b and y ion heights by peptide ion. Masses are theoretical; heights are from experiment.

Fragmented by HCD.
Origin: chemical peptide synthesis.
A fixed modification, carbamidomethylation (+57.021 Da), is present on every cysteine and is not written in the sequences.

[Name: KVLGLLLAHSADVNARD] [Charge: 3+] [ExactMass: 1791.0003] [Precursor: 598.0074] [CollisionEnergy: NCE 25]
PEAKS
134.045 2 y1
228.171 10 b2
341.255 5 b3
398.276 2 b4
473.316 19 b9²⁺
475.226 4 y4
492.728 15 y9²⁺
511.360 3 b5
516.832 14 b10²⁺
528.247 6 y10²⁺
552.350 3 b11²⁺
574.294 8 y5
584.789 5 y11²⁺
609.864 10 b12²⁺
624.444 3 b6
641.331 7 y12²⁺
659.398 2 b13²⁺
689.321 8 y6
697.873 4 y13²⁺
726.384 28 y14²⁺
737.528 3 b7
760.358 15 y7
782.926 100 y15²⁺
808.565 10 b8
832.460 49 y16²⁺
847.390 22 y8
984.449 6 y9
1055.486 3 y10
END

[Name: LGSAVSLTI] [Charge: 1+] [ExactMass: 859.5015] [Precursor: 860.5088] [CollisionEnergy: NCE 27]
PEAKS
171.113 8 b2
233.150 52 y2
258.145 28 b3
329.182 74 b4
346.234 8 y3
428.250 100 b5
433.266 21 y4
515.282 73 b6
532.334 14 y5
628.366 66 b7
729.414 48 b8
END

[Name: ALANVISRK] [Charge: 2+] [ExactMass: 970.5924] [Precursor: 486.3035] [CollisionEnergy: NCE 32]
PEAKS
147.113 3 y1
185.128 100 b2
256.166 19 b3
301.703 4 y5²⁺
303.214 4 y2
358.724 19 y6²⁺
370.208 13 b4
390.246 30 y3
394.243 57 y7²⁺
450.785 23 y8²⁺
469.277 11 b5
503.330 92 y4
602.398 37 y5
716.441 58 y6
787.478 92 y7
825.494 1 b8
900.562 2 y8
END

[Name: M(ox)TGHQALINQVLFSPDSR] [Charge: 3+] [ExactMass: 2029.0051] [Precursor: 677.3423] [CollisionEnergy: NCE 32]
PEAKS
175.119 19 y1
237.619 2 y4²⁺
249.090 2 b2
262.151 43 y2
321.637 4 b6²⁺
378.179 9 b7²⁺
434.721 5 b8²⁺
443.171 4 b4
474.231 18 y4
491.742 19 b9²⁺
555.772 41 b10²⁺
561.263 32 y5
571.229 6 b5
605.306 11 b11²⁺
642.266 14 b6
708.331 82 y6
755.350 48 b7
821.415 100 y7
868.435 38 b8
891.468 2 y16²⁺
920.484 23 y8
982.477 14 b9
1048.542 5 y9
1110.536 12 b10
1162.585 3 y10
1209.604 3 b11
END

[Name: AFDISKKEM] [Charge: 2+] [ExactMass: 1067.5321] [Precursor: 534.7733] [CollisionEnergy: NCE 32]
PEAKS
150.058 24 y1
219.113 63 b2
311.665 1 y5²⁺
334.140 100 b3
368.207 14 y6²⁺
407.196 58 y3
425.721 41 y7²⁺
447.224 4 b4
460.248 12 b8²⁺
499.255 60 y8²⁺
534.256 52 b5
622.323 90 y5
662.351 2 b6
735.407 46 y6
790.446 8 b7
850.434 88 y7
919.488 6 b8
997.502 5 y8
END

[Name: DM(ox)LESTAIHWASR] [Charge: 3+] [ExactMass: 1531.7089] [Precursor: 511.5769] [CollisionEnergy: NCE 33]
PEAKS
175.119 18 y1
262.151 10 y2
263.070 92 b2
328.667 55 y5²⁺
333.188 35 y3
376.154 10 b3
385.209 14 y6²⁺
420.727 15 y7²⁺
471.251 20 y8²⁺
505.196 2 b4
514.767 60 y9²⁺
519.267 98 y4
579.289 54 y10²⁺
635.831 42 y11²⁺
656.326 100 y5
769.410 31 y6
840.448 24 y7
941.495 12 y8
1028.527 28 y9
1157.570 3 y10
END

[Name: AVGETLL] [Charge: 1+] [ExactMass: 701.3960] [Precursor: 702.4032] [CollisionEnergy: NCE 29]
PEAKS
171.113 13 b2
228.134 8 b3
245.186 8 y2
346.234 23 y3
357.177 36 b4
458.225 57 b5
475.276 3 y4
532.298 18 y5
571.309 100 b6
631.366 3 y6
END

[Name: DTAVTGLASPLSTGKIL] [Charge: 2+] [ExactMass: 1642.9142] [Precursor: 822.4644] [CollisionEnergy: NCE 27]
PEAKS
132.102 5 y1
217.082 11 b2
245.186 24 y2
288.119 100 b3
373.281 8 y3
387.187 82 b4
430.302 27 y4
488.235 50 b5
531.350 19 y5
545.257 29 b6
618.382 81 y6
629.374 6 y13²⁺
658.341 45 b7
678.909 5 y14²⁺
700.375 5 b15²⁺
729.378 40 b8
731.466 3 y7
756.917 8 b16²⁺
816.410 32 b9
828.519 77 y8
915.551 89 y9
986.588 79 y10
1026.547 15 b11
1099.672 24 y11
1113.579 3 b12
1156.694 71 y12
1214.626 3 b13
1257.741 95 y13
1356.810 6 y14
1399.743 3 b15
END

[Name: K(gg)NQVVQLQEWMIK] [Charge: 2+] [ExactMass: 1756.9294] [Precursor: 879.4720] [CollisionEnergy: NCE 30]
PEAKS
147.113 15 y1
260.197 23 y2
357.188 23 b2
391.237 21 y3
485.247 26 b3
577.317 33 y4
584.315 30 b4
683.383 26 b5
706.359 23 y5
811.442 14 b6
834.418 51 y6
924.526 13 b7
947.502 45 y7
1052.585 6 b8
1075.560 64 y8
1174.629 100 y9
1181.627 14 b9
1273.697 42 y10
1401.756 26 y11
1515.799 12 y12
END

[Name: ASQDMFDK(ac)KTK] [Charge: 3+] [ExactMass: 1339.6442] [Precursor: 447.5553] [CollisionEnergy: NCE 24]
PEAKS
147.113 4 y1
159.076 21 b2
248.160 5 y2
273.684 14 y4²⁺
331.198 3 y5²⁺
376.255 3 y3
402.162 2 b4
404.732 9 y6²⁺
470.252 15 y7²⁺
527.766 42 y8²⁺
533.202 1 b5
546.361 8 y4
591.795 53 y9²⁺
635.311 100 y10²⁺
661.388 11 y5
808.456 13 y6
939.497 7 y7
1054.524 10 y8
END